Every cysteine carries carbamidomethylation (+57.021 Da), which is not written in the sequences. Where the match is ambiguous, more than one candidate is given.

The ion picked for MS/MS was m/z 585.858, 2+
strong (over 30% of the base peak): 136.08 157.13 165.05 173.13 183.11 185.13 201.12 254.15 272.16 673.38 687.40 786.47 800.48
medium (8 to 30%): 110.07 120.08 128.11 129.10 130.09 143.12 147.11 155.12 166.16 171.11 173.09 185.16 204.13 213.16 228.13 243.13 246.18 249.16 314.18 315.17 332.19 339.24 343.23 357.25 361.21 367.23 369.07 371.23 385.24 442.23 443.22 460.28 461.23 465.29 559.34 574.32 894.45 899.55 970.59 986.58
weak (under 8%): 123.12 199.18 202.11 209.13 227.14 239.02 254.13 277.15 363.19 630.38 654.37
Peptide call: not identified
Measured neutral mass: 1169.701 Da

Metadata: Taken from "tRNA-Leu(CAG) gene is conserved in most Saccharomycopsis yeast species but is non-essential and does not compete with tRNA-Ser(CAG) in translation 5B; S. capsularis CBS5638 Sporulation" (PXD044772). The sample is from Saccharomycopsis capsularis. Experimental condition: strain: CBS5638; material: cells; treatment: sporulation; time: 24 days; medium: YM agar. For digestion, trypsin was used. Instrument = Q Exactive. Fragment m/z values are singly charged equivalents where a charge could be assigned, and as recorded otherwise.